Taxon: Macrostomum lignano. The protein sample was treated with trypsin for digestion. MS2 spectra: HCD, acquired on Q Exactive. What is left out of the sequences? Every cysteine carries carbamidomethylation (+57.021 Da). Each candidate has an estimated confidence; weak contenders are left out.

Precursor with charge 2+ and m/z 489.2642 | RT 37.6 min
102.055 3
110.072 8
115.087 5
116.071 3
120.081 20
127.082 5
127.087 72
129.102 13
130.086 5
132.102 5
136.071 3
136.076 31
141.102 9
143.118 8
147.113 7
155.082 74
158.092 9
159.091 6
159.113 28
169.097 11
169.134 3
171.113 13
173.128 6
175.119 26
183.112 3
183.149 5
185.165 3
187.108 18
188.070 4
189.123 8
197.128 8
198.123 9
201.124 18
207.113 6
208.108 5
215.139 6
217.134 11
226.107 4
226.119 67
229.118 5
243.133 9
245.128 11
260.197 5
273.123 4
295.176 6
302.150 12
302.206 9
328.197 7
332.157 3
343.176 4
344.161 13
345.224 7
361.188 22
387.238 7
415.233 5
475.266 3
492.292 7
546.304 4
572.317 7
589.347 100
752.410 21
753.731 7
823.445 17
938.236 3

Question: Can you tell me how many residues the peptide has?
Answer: Residues: 9.

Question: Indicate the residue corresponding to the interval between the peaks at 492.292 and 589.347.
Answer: Gap 97.055: proline (P), residue mass 97.053.

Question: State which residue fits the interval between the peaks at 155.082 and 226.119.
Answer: The gap comes to 71.037. The residue that fits is alanine (A), residue mass 71.037.

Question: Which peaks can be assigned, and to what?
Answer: y1 = 175.119, y3 = 345.224, y4 = 492.292, y5 = 589.347, y5^2 = 295.176, y6 = 752.410, y7 = 823.445, b2 = 155.082, b3 = 226.119, y1-NH3 = 158.092, y3-NH3 = 328.197, y4-NH3 = 475.266, y5-NH3 = 572.317, b3-H2O = 208.108, a2 = 127.087, a3 = 198.123, PA-CO internal = 141.102, GI-CO internal = 143.118, PA internal = 169.097, GI internal = 171.113, PF-CO internal = 217.134, PF internal = 245.128, PFG internal = 302.150, PFGI internal = 415.233, imm. F = 120.081, imm. Y = 136.076

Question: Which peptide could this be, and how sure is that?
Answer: GPAYPFGIR
Match confidence: 90%
Other possibilities: GPAYPFGLR [10%]
These differ only by I and L, which have the same mass.

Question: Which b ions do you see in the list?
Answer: b2 and b3.

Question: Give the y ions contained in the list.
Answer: y1, y3, y4, y5, y6 and y7.